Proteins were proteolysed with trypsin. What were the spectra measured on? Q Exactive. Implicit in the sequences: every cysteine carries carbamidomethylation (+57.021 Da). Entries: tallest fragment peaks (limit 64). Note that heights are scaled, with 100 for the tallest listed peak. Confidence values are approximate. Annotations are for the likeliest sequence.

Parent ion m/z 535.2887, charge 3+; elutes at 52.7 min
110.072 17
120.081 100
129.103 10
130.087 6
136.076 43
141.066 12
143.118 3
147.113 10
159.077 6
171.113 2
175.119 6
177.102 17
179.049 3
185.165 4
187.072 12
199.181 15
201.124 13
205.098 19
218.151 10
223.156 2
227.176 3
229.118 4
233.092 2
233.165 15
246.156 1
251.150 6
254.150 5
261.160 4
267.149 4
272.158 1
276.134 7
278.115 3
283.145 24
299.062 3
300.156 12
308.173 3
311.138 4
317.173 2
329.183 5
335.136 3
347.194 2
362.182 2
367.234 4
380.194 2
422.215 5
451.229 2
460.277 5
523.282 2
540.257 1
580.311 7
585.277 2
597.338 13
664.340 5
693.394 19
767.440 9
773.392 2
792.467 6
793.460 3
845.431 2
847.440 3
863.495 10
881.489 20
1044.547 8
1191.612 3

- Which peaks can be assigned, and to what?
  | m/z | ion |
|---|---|
| 147.113 | y1 +K |
| 218.151 | y2 +A |
| 347.194 | y3 +E |
| 460.277 | y4 +L |
| 597.338 | y5 +H |
| 767.440 | y7 +GL |
| 881.489 | y8 +N |
| 1044.547 | y9 +Y |
| 1191.612 | y10 +F |
| 187.072 | b2 +AD |
| 300.156 | b3 +L |
| 129.103 | y1-H2O |
| 130.087 | y1-NH3 |
| 201.124 | y2-NH3 |
| 329.183 | y3-H2O |
| 580.311 | y5-NH3 |
| 693.394 | y6-NH3 |
| 159.077 | a2 |
| 272.158 | a3 |
| 143.118 | GL-CO internal |
| 171.113 | GL internal |
| 199.181 | LI-CO internal |
| 223.156 | LH-CO internal |
| 227.176 | LI internal |
| 229.118 | DL internal |
| 233.165 | IF-CO internal |
| 251.150 | LH internal |
| 261.160 | IF internal |
| 278.115 | YN internal |
| 283.145 | FY-CO internal |
| 308.173 | GLH internal |
| 311.138 | FY internal |
| 335.136 | YNG internal |
| 362.182 | HLE-H2O internal |
| 380.194 | HLE internal |
| 422.215 | NGLH internal |
| 451.229 | HLEA internal |
| 110.072 | immonium H |
| 120.081 | immonium F |
| 136.076 | immonium Y |

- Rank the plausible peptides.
  #1 ADLIFYNGLHLEAK	confident, 99%

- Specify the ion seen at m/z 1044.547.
  Peak m/z 1044.547 -> y9: the last 9 residues (YNGLHLEAK), charge 1+.